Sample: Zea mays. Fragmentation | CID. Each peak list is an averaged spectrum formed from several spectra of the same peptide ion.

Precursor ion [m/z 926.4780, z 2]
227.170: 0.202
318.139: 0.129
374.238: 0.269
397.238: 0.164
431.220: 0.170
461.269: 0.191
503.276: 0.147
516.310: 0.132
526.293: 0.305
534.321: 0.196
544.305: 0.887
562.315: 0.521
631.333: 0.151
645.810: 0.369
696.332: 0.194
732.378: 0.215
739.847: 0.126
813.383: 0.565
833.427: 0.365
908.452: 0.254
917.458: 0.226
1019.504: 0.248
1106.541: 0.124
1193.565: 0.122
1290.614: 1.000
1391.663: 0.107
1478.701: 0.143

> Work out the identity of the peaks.
503.276 = y4, 631.333 = y5 +Q, 732.378 = y6 +T, 1106.541 = y9 +SWT, 1193.565 = y10 +S, 1290.614 = y11 +P, 645.810 = y11²⁺, 1391.663 = y12 +T, 696.332 = y12²⁺, 1478.701 = y13 +S, 739.847 = y13²⁺, 813.383 = y14²⁺ +F, 227.170 = b2 +LL, 374.238 = b3 +F, 461.269 = b4 +S, 562.315 = b5 +T, 833.427 = b8 +PSS, 1019.504 = b9 +W, 544.305 = b5-H2O, 534.321 = a5, 917.458 = parent-H2O²⁺

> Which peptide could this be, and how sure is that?
LLFSTPSSWTTQQVEK
Confidence: 99%
Next best: none close